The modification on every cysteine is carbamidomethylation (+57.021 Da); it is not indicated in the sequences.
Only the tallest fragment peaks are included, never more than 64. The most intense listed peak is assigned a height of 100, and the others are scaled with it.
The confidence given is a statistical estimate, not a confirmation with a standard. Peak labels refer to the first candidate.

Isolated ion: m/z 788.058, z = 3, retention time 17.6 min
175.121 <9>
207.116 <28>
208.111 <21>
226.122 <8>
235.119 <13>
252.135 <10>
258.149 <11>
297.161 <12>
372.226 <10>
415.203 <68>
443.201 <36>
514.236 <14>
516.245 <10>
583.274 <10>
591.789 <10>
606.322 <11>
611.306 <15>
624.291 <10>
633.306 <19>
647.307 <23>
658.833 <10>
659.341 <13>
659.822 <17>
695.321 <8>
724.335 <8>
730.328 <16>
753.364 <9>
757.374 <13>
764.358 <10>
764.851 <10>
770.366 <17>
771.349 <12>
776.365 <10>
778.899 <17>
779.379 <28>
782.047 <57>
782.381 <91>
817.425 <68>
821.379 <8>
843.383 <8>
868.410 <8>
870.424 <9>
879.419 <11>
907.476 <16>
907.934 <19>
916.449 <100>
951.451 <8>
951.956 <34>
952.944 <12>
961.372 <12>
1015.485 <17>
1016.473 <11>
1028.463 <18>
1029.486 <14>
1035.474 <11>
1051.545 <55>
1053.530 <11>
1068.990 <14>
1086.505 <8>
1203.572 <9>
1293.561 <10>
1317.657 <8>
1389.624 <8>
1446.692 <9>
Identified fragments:
| m/z | ion |
|---|---|
| 606.322 | y5 |
| 817.425 | y7 |
| 1051.545 | y9 |
| 658.833 | y11^2+ |
| 916.449 | y16^2+ |
| 951.956 | y17^2+ |
| 1068.990 | y19^2+ |
| 226.122 | b2 |
| 297.161 | b3 |
| 258.149 | y2-NH3 |
| 907.934 | y16-NH3^2+ |
| 208.111 | b2-H2O |
| 443.201 | b4-NH3 |
| 514.236 | b5-NH3 |
| 1028.463 | b10-H2O |
| 583.274 | b11-H2O^2+ |
| 1293.561 | b12-H2O |
| 647.307 | b12-H2O^2+ |
| 764.358 | b14-H2O^2+ |
| 764.851 | b14-NH3^2+ |
| 951.451 | b17-H2O^2+ |
| 1035.474 | b19-H2O^2+ |
| 782.047 | prec-H2O^3+ |
| 782.381 | prec-NH3^3+ |
| 235.119 | internal PH |
Matches:
- QPAYAPTTTDHQPHPNYPAQK (90%)
Modifications: none
Molecular formula: C105H152N30O33
Calculated monoisotopic mass: 2361.1138 Da
Intensity explained: 56%
Precursor neutral mass: 2361.152 Da

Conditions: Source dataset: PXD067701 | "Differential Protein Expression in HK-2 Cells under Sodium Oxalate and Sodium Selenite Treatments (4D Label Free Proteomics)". organism=Homo sapiens. Enzyme: trypsin. Spectra were recorded on Q Exactive using HCD fragmentation.